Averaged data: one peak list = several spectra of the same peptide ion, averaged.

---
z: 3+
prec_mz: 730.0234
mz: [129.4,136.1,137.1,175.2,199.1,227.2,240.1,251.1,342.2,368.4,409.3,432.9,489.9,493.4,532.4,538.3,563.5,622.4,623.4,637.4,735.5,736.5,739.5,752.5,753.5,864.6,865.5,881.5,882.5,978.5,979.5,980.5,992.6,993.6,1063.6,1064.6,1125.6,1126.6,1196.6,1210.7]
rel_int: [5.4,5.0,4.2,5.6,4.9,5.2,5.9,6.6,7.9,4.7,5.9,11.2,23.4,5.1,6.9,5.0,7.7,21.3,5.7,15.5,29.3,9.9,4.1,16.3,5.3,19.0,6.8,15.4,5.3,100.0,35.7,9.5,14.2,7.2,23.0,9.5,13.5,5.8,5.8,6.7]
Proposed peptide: HLLEELEQAFPEDVEAYR - 0.99
Mods: none
Elemental formula: C98H146N24O33
Cleavages seen: 14 of 17
Fragment assignments:
175.2 y1
409.3 y3
538.3 y4
637.4 y5
752.5 y6
881.5 y7
978.5 y8
489.9 y8++
1125.6 y9
563.5 y9++
1196.6 y10
251.1 b2
493.4 b4
622.4 b5
735.5 b6
368.4 b6++
864.6 b7
432.9 b7++
992.6 b8
1063.6 b9
532.4 b9++
1210.7 b10
136.1 Imm-Y
623.4 b5 13C
736.5 b6 13C
753.5 y6 13C
865.5 b7 13C
882.5 y7 13C
979.5 y8 13C
993.6 b8 13C
1064.6 b9 13C
1126.6 y9 13C

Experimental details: Origin (species): Zea mays. These are HCD spectra. Fragment masses are of low resolution, good to about 0.5 m/z.